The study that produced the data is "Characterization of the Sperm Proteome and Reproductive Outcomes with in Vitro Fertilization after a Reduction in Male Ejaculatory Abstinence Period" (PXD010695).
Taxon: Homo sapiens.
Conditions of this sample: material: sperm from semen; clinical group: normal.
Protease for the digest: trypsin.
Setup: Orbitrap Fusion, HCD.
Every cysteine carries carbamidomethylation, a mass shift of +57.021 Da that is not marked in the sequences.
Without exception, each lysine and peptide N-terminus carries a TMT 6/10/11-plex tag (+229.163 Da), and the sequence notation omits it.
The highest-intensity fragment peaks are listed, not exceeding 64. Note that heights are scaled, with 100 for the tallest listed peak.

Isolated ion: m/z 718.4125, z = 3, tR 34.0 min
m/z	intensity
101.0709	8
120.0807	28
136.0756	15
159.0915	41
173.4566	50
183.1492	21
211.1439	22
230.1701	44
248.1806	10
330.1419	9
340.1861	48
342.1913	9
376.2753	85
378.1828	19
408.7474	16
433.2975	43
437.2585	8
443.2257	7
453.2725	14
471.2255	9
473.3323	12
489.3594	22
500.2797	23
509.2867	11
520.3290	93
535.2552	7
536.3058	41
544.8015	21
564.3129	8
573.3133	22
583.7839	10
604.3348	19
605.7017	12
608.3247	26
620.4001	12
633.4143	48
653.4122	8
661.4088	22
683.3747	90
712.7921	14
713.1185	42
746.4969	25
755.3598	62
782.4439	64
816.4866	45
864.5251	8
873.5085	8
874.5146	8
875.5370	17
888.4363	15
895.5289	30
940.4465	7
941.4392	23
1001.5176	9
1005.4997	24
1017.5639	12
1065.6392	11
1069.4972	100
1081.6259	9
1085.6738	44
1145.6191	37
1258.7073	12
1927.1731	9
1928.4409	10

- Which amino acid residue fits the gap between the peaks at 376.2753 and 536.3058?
  The spacing of 160.0305 matches cysteine (C) with carbamidomethylation, whose residue mass is 160.0306.

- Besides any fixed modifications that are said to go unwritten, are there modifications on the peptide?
  Yes. Mods: oxidation on M1.

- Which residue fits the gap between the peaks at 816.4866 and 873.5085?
  Here the gap is 57.0219, a match for glycine (G) with its residue mass of 57.0215.

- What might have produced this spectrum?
  M[Oxidation]GGLLVGSGAGLLVFCK
Estimated confidence: 99%

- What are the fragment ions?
  * 120.0807 = imm F
* 230.1701 = whole tag
* 342.1913 = y3^2
* 376.2753 = y1
* 536.3058 = y2
* 604.3348 = b4
* 683.3747 = y3
* 782.4439 = y4
* 816.4866 = b6
* 873.5085 = b7
* 874.5146 = b7 iso1
* 895.5289 = y5
* 1017.5639 = b9
* 1065.6392 = y7
* 1081.6259 = b11-CH4SO
* 1145.6191 = b11
* 1258.7073 = b12

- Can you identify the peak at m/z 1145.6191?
  The peak at m/z 1145.6191 is the ion b11, which here means the first 11 residues (MGGLLVGSGAG), charge 1+.